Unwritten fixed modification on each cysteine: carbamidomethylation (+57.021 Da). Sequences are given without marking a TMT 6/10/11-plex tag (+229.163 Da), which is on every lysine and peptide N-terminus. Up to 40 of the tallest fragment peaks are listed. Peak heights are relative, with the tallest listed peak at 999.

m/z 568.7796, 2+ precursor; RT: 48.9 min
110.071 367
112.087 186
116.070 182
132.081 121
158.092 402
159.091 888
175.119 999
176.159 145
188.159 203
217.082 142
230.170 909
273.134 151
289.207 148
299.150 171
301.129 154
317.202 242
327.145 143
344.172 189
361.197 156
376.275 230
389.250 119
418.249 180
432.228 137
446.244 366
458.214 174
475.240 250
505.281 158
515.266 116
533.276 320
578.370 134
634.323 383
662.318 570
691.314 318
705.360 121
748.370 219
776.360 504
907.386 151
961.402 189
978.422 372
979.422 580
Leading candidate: SESENWR (99%)
Modified residues: only the fixed ones
Chemical formula: C45[13C]4H74N13[15N]O17
Precursor mass error: -1.3 ppm
Matched intensity: 71%
Protein match: GRB10-interacting GYF protein 2 (GIGYF2, Q6Y7W6)
Location: 199-205
Peak annotations:
110.071 367 unknown
112.087 186 Imm-R-NH3
116.070 182 unknown
132.081 121 unknown
158.092 402 y1-NH3
159.091 888 Imm-W
175.119 999 y1
176.159 145 unknown
188.159 203 unknown
217.082 142 internal ES
230.170 909 intact tag
273.134 151 internal NW-CO
289.207 148 a1
299.150 171 unknown
301.129 154 internal NW
317.202 242 b1
327.145 143 unknown
344.172 189 y2-NH3
361.197 156 y2
376.275 230 unknown
389.250 119 unknown
418.249 180 a2
432.228 137 unknown
446.244 366 b2
458.214 174 y3-NH3
475.240 250 y3
505.281 158 a3
515.266 116 b3-H2O
533.276 320 b3
578.370 134 unknown
634.323 383 a4
662.318 570 b4
691.314 318 y5
705.360 121 unknown
748.370 219 a5
776.360 504 b5
907.386 151 unknown
961.402 189 unknown
978.422 372 unknown
979.422 580 unknown

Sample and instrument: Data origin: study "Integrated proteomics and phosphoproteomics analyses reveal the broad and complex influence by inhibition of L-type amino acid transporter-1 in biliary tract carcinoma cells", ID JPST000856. The sample was obtained from Homo sapiens. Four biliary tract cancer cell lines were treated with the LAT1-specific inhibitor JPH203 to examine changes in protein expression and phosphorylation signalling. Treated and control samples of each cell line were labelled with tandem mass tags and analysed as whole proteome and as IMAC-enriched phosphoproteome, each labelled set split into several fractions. Experimental condition: strain: KKU-213; material: biliary tract cancer cells; extract: whole proteome. Proteolytic enzyme: trypsin. Instrument used: Q Exactive.